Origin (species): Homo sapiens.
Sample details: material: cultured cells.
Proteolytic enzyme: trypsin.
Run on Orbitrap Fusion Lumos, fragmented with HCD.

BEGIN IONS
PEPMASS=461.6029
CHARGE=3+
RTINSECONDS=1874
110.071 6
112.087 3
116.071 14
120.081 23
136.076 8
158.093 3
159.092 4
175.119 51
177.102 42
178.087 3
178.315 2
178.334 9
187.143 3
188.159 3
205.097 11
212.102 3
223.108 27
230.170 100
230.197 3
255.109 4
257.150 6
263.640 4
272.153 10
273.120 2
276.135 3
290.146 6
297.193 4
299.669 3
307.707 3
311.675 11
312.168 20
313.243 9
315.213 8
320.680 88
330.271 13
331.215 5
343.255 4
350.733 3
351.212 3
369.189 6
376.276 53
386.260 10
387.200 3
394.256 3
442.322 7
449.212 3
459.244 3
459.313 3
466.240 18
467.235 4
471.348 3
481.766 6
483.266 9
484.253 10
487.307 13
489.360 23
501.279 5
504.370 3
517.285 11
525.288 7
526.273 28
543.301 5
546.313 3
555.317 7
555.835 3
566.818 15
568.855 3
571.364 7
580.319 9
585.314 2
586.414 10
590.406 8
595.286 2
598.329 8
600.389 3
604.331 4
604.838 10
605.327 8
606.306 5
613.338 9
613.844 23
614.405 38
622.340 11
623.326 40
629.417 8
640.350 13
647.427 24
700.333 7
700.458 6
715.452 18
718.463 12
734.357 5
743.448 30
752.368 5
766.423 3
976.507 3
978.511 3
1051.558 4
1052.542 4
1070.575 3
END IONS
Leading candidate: [TMT6plex]-ALK[Lactyl]EPPRDR 0.75
Identified fragments: y1 = 175.119 | y2 = 290.146 | y4 = 543.301 | y4^2+ = 272.153 | y5 = 640.350 | y5^2+ = 320.680 | b3 = 614.405 | b3^2+ = 307.707 | b4 = 743.448 | b8^2+ = 604.838 | y1-17 = 158.093 | y2-17 = 273.120 | y4-18 = 525.288 | y4-17 = 526.273 | y4-17^2+ = 263.640 | y5-18 = 622.340 | y5-17 = 623.326 | y5-18^2+ = 311.675 | y5-17^2+ = 312.168 | y6-17 = 752.368 | a3 = 586.414 | a4 = 715.452 | PPR internal = 351.212 | PRD internal = 369.189 | PPRD internal = 466.240 | imm. R-17 = 112.087 | whole tag = 230.170